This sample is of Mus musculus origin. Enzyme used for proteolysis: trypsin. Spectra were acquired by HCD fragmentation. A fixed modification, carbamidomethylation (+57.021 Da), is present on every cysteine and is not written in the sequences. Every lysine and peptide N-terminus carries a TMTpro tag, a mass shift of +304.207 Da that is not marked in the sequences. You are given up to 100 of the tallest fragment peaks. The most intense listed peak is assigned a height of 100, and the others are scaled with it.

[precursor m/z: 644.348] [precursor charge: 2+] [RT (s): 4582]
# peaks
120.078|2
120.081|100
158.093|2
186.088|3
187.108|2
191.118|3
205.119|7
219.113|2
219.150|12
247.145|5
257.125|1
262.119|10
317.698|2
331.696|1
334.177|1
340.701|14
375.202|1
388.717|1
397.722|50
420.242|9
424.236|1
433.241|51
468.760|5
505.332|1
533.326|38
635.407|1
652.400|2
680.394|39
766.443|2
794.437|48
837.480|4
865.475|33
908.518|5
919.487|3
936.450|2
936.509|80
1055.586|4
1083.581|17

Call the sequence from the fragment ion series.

The precursor at m/z 644.348, charge 2+, has a neutral mass of 1286.681 Da.

b series, N-terminal residue first, counted from a proton (1.007):
b1 420.242: +419.235 = D with the terminal +304.21
b2 533.326: +113.084 = L/I
b3 680.394: +147.068 = F
b4 794.437: +114.043 = N
b5 865.475: +71.038 = A
b6 936.509: +71.034 = A
b7 1083.581: +147.072 = F
What remains between the final b ion and the whole peptide (MH+, less water)? 186.10 = a gap, perhaps W, or S + V

The steps fix DLFNAAF{186.10}, where a mass stands for residues that they leave open. I and L are not distinguished.

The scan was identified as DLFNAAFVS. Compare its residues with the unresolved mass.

The gap of 186.10 is VS, calculated 186.100.
Whole peptide: calculated 1286.683 Da, measured 1286.681.

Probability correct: 99%
Assignments:
| m/z | ion |
|---|---|
| 205.119 | y2 |
| 420.242 | b1 |
| 533.326 | b2 |
| 680.394 | b3 |
| 794.437 | b4 |
| 865.475 | b5 |
| 936.509 | b6 |
| 1083.581 | b7 |
| 187.108 | y2-H2O |
| 334.177 | y3-H2O |
| 919.487 | b6-NH3 |
| 505.332 | a2 |
| 652.400 | a3 |
| 766.443 | a4 |
| 837.480 | a5 |
| 908.518 | a6 |
| 1055.586 | a7 |
| 158.093 | int. NA-CO |
| 186.088 | int. NA |
| 191.118 | int. AF-CO |
| 219.113 | int. AF |
| 219.150 | int. FV-CO |
| 247.145 | int. FV |
| 257.125 | int. NAA |
| 262.119 | int. FN |
| 375.202 | int. LFN |
| 120.081 | imm. F |